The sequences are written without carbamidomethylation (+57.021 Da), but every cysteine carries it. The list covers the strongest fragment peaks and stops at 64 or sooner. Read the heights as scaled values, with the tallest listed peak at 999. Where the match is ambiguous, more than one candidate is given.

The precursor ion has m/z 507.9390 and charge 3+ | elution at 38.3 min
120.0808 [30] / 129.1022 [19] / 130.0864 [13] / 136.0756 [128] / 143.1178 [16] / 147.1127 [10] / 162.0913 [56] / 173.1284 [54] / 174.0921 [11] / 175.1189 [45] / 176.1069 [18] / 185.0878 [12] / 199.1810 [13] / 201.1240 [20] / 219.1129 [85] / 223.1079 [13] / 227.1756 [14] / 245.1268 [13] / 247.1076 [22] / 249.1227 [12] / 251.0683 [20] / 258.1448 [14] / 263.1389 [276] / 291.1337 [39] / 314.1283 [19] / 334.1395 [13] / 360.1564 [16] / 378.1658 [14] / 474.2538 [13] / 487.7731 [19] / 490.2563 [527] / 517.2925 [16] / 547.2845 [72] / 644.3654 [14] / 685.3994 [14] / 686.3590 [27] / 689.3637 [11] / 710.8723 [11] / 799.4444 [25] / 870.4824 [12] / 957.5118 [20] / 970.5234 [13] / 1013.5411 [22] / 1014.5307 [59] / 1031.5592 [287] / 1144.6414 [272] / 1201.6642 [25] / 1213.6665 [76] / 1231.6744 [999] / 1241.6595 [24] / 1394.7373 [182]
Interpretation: (+26.02)-TYSLGSALRPSTSR
Estimated probability: 70%
Precursor neutral mass: 1520.795 Da
Labelled peaks: 175.12 = y1+, 547.28 = y5+, 487.77 = y9++, 1031.56 = y10+, 1144.64 = y11+, 1231.67 = y12+, 1394.74 = y13+, 291.13 = b2+, 378.17 = b3+, 245.13 = y2-NH3+, 686.36 = y6-NH3+, 799.44 = y7-NH3+, 870.48 = y8-NH3+, 1013.54 = y10-H2O+, 1014.53 = y10-NH3+, 1213.67 = y12-H2O+, 689.36 = y13-NH3++, 360.16 = b3-H2O+, 957.51 = b9-H2O+, 263.14 = a2+, 173.13 = internal SL-CO, 201.12 = internal SL, 258.14 = internal SLG, 136.08 = Y immonium

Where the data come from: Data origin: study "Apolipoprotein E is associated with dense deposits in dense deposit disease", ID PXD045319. Taxonomy: Homo sapiens. Sample details: material: laser-microdissected glomeruli (FFPE kidney biopsy). The protease used was trypsin.